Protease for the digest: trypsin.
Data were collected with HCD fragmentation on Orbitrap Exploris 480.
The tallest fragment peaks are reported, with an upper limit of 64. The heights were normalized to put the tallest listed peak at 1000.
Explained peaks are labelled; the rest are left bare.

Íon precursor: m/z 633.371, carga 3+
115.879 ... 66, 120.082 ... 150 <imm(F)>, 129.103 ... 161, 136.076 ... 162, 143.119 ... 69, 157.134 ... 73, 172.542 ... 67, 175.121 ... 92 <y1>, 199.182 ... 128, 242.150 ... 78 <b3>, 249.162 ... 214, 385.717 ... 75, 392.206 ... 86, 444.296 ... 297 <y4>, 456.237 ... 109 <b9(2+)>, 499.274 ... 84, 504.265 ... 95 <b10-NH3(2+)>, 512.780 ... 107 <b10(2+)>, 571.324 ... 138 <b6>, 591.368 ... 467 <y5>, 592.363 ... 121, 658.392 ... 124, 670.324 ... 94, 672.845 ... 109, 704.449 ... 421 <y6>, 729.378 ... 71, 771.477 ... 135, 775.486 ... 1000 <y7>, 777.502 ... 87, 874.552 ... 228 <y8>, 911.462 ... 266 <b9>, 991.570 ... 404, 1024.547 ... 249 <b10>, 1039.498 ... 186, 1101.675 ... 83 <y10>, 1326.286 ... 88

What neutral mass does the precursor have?
Neutral mass = 3 × (m/z − 1.00728) = 1897.091 Da.

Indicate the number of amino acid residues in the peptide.
Length: 18 residues.

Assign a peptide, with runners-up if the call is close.
1. GALSKNPENLVALFGLVR - 99%